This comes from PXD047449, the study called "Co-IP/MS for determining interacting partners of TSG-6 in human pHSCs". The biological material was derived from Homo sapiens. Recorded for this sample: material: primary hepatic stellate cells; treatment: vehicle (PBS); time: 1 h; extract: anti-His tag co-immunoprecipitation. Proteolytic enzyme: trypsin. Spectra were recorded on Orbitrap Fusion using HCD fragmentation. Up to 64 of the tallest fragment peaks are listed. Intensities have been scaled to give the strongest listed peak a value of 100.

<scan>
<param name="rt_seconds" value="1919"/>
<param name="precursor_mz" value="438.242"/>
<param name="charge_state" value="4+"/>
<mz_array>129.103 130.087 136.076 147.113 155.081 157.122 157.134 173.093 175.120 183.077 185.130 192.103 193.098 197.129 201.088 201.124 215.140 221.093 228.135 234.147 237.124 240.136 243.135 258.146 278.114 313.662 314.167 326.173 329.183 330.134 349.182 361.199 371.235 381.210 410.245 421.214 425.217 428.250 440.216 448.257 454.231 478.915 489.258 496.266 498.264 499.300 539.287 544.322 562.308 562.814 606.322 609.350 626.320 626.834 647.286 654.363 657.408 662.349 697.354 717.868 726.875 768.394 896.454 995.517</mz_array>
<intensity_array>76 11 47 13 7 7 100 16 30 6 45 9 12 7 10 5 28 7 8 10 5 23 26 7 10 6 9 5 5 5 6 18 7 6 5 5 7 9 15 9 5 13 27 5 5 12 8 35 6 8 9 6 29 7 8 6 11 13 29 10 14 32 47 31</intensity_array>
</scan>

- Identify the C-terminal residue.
  It is arginine (R).

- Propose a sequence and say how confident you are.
  LALEAEKVQAAHQWR
Probability: 0.99

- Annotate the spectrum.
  [(157.134, "a2"), (896.454, "y7"), (185.130, "b2"), (768.394, "y6"), (995.517, "y8"), (175.120, "y1"), (626.320, "y4"), (697.354, "y5"), (215.140, "int. LE-28"), (489.258, "y3"), (243.135, "int. LE"), (240.136, "int. EK-18"), (361.199, "y2"), (173.093, "int. EA-28"), (440.216, "y7-17(2+)"), (726.875, "y12(2+)"), (662.349, "y11(2+)"), (717.868, "y12-18(2+)"), (201.088, "int. EA"), (428.250, "int. AEKV"), (228.135, "int. VQ"), (562.814, "b11(2+)"), (626.834, "y10(2+)"), (258.146, "int. EK"), (562.308, "y9(2+)"), (183.077, "int. EA-18"), (349.182, "y5(2+)"), (313.662, "y4(2+)"), (498.264, "y8(2+)"), (330.134, "int. EAE"), (329.183, "int. AEK")]

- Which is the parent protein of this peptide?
  Voltage-dependent calcium channel subunit alpha-2/delta-1 (CACNA2D1, P54289), residues 100 to 114.

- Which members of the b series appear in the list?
  b2 and b11.